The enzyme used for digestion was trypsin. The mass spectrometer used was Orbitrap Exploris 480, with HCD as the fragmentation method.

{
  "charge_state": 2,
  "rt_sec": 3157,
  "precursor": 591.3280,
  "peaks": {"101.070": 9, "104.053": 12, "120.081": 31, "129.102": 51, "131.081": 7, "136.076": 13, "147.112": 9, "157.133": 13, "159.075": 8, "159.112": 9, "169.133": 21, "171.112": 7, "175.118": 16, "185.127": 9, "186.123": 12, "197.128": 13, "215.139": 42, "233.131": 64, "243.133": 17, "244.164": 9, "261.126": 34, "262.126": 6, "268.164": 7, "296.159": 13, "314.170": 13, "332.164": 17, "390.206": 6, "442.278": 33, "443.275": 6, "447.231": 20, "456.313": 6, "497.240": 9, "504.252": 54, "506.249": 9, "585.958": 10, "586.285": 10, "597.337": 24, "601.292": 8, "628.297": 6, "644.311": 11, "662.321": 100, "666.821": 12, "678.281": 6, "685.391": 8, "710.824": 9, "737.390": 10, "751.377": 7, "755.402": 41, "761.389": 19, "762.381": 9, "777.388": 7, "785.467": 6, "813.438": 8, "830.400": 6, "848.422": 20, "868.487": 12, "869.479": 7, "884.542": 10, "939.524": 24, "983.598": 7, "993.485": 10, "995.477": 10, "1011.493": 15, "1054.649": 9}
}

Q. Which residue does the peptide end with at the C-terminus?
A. Residue: lysine (K).

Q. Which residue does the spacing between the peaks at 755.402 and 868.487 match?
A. Gap: 113.085 | Match: leucine or isoleucine (L/I) | Residue mass: 113.084

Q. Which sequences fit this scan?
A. EIALGTPANAPK (prob. 0.99)

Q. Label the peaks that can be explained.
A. y(1)-H2O = 129.102 | y(1) = 147.112 | a(2) = 215.139 | b(2) = 243.133 | y(2) = 244.164 | b(3)-H2O = 296.159 | b(3) = 314.170 | y(6) = 597.337 | y(8)-H2O = 737.390 | y(8) = 755.402 | y(9) = 868.487 | y(10) = 939.524
Probable second peptide in the scan: M(+15.99)LAGKPYFSVASGGGTGR, charge 3, m/z 591.30; its peaks: y(1) = 175.118 | b(2) = 261.126 | b(3) = 332.164 | y(4) = 390.206 | y(5) = 447.231 | y(6) = 504.252 | y(8) = 662.321 | y(9) = 761.389 | y(10) = 848.422 | b(9) = 1011.493